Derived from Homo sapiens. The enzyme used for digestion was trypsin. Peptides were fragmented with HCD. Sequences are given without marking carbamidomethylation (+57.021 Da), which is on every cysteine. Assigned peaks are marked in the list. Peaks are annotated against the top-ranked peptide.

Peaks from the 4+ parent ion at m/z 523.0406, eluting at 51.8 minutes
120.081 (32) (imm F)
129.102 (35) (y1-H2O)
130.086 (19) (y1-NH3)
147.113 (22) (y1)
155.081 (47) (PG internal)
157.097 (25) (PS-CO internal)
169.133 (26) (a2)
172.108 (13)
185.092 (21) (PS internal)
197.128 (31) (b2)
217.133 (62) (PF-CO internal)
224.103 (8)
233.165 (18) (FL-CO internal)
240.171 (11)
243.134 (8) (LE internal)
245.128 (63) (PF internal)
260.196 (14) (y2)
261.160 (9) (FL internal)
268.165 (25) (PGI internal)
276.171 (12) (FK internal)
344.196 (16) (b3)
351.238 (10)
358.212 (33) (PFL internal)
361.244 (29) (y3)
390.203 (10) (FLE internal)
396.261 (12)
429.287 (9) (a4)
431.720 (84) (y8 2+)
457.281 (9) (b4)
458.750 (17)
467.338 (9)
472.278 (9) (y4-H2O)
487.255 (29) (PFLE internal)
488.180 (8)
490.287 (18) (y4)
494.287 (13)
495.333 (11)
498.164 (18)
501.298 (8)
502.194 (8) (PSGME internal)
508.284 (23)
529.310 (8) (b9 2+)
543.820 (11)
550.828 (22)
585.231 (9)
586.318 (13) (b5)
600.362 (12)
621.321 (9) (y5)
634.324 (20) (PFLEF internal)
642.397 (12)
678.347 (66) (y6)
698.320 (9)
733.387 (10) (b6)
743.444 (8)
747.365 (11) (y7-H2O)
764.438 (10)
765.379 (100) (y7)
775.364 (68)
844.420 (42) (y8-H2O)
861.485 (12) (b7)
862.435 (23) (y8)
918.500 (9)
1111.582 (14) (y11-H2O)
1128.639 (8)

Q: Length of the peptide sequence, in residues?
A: Residues: 19.

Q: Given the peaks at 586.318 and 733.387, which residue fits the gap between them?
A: Difference 147.069, in line with phenylalanine (F) (residue mass 147.068).

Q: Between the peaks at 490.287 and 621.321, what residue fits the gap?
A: That is a gap of 131.034, so it matches methionine (M) (residue mass 131.040).

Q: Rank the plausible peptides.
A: VPFLEFKVPGIPSGMETLK
Estimated confidence: 99%